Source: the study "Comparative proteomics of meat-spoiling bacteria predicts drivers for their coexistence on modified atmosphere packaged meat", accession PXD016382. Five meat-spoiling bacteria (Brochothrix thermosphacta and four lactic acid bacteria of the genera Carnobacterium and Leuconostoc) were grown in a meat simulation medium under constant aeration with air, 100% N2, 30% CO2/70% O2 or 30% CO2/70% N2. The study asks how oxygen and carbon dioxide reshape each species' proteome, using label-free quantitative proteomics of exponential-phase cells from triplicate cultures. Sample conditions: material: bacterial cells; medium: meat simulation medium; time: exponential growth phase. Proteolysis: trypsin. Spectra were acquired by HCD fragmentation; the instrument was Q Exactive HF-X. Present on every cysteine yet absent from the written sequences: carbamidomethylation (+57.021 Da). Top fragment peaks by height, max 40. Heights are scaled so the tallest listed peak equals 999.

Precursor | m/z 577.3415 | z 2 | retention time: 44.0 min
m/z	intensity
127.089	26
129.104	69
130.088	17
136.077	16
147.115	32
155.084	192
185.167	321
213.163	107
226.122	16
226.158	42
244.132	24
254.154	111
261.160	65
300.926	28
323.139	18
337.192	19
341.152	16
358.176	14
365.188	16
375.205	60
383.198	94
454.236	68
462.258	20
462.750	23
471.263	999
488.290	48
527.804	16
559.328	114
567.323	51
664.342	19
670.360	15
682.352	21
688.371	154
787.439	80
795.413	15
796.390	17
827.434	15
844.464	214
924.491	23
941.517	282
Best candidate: VLPGVEALNNK (confidence 0.99)
Theoretical neutral mass: 1152.6503 Da
Species: Brochothrix thermosphacta
Precursor neutral mass: 1152.668 Da
Order not fixed by the main ion series: none
Identified fragments: 127.089 internal-PG-CO, 129.104 y1-H2O, 130.088 y1-NH3, 147.115 y1, 155.084 internal-PG, 185.167 a2, 213.163 b2, 244.132 y2-NH3, 254.154 internal-PGV, 261.160 y2, 358.176 y3-NH3, 375.205 y3, 383.198 internal-PGVE, 454.236 internal-PGVEA, 462.258 y9-H2O 2+, 462.750 y9-NH3 2+, 471.263 y9 2+, 488.290 y4, 527.804 y10 2+, 559.328 y5, 567.323 internal-PGVEAL, 670.360 y6-H2O, 688.371 y6, 787.439 y7, 827.434 y8-NH3, 844.464 y8, 924.491 y9-NH3, 941.517 y9